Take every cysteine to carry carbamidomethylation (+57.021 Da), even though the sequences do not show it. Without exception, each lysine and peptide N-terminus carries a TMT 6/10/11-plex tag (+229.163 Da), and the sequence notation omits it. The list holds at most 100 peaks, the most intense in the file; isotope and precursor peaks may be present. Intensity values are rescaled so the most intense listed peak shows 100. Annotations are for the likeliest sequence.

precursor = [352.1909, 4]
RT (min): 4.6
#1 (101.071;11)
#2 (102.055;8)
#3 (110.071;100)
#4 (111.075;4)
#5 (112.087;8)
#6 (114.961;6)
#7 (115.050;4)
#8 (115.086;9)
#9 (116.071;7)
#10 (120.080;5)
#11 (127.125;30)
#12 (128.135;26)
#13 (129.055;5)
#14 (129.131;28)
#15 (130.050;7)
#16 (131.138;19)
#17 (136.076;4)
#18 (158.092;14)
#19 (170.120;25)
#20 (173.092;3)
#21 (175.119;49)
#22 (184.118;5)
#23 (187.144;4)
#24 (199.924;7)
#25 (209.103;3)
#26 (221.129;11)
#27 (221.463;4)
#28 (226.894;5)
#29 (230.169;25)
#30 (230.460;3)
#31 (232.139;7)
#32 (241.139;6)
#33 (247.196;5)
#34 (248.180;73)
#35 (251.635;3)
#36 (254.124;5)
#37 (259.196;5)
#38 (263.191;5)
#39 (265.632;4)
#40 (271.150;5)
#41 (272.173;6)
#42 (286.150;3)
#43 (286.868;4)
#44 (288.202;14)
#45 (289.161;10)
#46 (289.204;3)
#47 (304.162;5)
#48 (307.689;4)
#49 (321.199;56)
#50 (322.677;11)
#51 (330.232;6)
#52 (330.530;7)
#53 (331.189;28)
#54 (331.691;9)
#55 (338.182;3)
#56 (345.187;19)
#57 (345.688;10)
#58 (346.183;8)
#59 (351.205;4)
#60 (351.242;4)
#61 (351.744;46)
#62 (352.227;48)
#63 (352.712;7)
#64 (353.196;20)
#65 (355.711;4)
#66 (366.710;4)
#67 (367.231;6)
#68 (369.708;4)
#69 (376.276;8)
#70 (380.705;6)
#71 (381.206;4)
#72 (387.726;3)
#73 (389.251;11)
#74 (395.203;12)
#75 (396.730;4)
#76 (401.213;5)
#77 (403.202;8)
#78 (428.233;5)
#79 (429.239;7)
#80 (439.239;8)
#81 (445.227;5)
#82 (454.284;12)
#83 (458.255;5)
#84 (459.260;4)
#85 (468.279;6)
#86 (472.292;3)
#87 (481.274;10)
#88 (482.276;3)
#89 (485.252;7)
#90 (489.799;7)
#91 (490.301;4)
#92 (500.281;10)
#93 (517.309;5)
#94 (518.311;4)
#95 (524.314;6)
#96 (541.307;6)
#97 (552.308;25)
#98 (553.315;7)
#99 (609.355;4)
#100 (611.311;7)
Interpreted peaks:
- 175.119: y1
- 288.202: y2
- 389.251: y3
- 517.309: y4
- 367.231: b1
- 184.118: b1++
- 481.274: b2
- 241.139: b2++
- 552.308: b3
- 345.187: b4++
- 230.460: b4+++
- 380.705: b5++
- 445.227: b6++
- 158.092: y1-NH3
- 500.281: y4-NH3
- 524.314: a3
- 101.071: imm(Q)
- 102.055: imm(E)
- 110.071: imm(H)
- 112.087: imm(R-NH3)
- 230.169: cleaved tag
- 127.125: tag reporter
- 128.135: tag reporter
- 129.131: tag reporter
- 131.138: tag reporter
- 111.075: imm(H) 13C
- 289.204: y2 13C
- 345.688: b4++ 13C
- 381.206: b5++ 13C
- 482.276: b2 13C
- 553.315: b3 13C
Call: HNAHAEQTLR [0.99]
Share of listed intensity explained: 43%
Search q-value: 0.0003
Protein match: Dehydrogenase (D0Y83_12455, A0A5P6NDN0)
Residues: 465-474
Measured neutral mass: 1404.734 Da
Residues whose order the peaks leave open: none

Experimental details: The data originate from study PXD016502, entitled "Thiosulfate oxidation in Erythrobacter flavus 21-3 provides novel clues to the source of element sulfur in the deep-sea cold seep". This one is from Qipengyuania flava. The sample: strain: 21-3; genome: CP032228; material: cells; genotype: wild type; medium: 2216E marine broth in artificial seawater. The digestion used trypsin. Instrument: Q Exactive Plus, HCD.